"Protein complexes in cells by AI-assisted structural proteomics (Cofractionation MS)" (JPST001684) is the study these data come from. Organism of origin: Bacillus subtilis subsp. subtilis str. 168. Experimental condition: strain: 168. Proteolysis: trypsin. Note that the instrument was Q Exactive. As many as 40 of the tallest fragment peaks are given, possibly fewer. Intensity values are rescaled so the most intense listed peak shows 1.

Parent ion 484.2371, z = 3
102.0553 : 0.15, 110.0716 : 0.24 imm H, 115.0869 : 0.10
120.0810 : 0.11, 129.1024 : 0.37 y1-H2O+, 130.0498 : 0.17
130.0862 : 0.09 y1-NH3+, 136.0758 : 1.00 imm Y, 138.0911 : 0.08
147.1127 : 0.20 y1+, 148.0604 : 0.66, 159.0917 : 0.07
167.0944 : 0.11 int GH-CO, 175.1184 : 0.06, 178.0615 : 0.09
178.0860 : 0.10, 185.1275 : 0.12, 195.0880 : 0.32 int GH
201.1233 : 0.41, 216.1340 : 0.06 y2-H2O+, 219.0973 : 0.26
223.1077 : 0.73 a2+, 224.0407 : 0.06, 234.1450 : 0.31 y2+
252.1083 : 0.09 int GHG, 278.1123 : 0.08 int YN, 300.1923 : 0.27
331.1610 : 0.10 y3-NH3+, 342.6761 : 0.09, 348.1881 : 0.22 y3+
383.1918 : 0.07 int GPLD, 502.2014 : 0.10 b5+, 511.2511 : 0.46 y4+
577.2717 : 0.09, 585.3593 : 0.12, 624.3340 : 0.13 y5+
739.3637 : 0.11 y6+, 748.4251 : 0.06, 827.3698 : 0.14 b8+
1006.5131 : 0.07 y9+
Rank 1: SYGHGPLDIYNSK
Posterior probability: 0.99
Other candidates: none found
Formula: C65H95N17O21
Calculated monoisotopic mass: 1449.6888 Da
Error: +0.4 ppm
Intensity explained: 62%
Taxon: Bacillus subtilis
Measured neutral mass: 1449.689 Da